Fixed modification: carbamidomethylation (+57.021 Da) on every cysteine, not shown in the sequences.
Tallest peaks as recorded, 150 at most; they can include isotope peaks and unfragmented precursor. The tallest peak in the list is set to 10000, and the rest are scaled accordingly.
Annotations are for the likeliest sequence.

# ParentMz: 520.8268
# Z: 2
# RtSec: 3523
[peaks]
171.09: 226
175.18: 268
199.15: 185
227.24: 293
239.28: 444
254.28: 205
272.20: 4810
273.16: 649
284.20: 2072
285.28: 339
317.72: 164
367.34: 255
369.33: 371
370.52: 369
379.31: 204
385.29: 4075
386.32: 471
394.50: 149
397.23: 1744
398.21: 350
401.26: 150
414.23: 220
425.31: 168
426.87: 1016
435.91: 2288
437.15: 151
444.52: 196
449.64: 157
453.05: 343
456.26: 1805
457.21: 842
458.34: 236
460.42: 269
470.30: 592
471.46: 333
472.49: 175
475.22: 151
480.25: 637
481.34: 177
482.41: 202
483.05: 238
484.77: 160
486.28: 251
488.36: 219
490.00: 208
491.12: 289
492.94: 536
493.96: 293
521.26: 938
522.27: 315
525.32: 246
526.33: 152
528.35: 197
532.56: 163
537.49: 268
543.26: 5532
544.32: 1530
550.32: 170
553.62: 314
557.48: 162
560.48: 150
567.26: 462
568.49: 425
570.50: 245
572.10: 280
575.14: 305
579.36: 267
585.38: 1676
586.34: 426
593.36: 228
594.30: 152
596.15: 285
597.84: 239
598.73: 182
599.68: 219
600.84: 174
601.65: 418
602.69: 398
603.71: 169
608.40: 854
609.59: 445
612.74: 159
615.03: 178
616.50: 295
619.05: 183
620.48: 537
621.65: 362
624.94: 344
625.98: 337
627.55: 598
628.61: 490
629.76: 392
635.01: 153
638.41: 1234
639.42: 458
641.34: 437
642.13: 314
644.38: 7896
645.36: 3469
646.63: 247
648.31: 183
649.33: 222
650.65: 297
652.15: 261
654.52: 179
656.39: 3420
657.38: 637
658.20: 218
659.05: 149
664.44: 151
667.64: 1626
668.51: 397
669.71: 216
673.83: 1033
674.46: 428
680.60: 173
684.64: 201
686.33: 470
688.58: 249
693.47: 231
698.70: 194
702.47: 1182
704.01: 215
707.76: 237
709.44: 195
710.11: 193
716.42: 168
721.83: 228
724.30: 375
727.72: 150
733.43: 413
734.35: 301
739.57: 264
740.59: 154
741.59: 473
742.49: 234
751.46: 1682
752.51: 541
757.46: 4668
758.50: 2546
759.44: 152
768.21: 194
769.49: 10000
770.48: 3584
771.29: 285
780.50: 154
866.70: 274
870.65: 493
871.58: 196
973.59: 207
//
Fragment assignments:
| m/z | ion |
|---|---|
| 769.49 | b8 |
| 644.38 | y6 |
| 543.26 | y5 |
| 272.20 | y2 |
| 757.46 | y7 |
| 385.29 | y3 |
| 770.48 | b8 13C |
| 645.36 | y6 13C |
| 656.39 | b7 |
| 758.50 | y7 13C |
| 435.91 | y8++ |
| 284.20 | b3 |
| 456.26 | y4 |
| 397.23 | b4 |
| 751.46 | b8-H2O |
| 585.38 | b6 |
| 544.32 | y5 13C |
| 638.41 | b7-H2O |
| 426.87 | y8-H2O++ |
| 657.38 | b7 13C |
| 752.51 | b8-H2O 13C |
| 386.32 | y3 13C |
| 639.42 | b7-H2O 13C |
| 586.34 | b6 13C |
| 369.33 | a4 |
| 398.21 | b4 13C |
| 175.18 | y1 |
| 525.32 | y5-H2O |
| 171.09 | b2 |
Sequence: GLIITSAIPR (confident)
Modified residues: none
Monoisotopic mass: 1039.6390 Da
Share of listed intensity explained: 65%
Cleavages seen: 8 of 9
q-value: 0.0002

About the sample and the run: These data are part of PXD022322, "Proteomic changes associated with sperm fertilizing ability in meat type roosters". Source organism: Gallus gallus. Conditions of this sample: material: spermatozoa. The enzyme used for digestion was trypsin. These spectra were measured on LTQ Orbitrap Velos. Fragment tolerance: 0.5 m/z.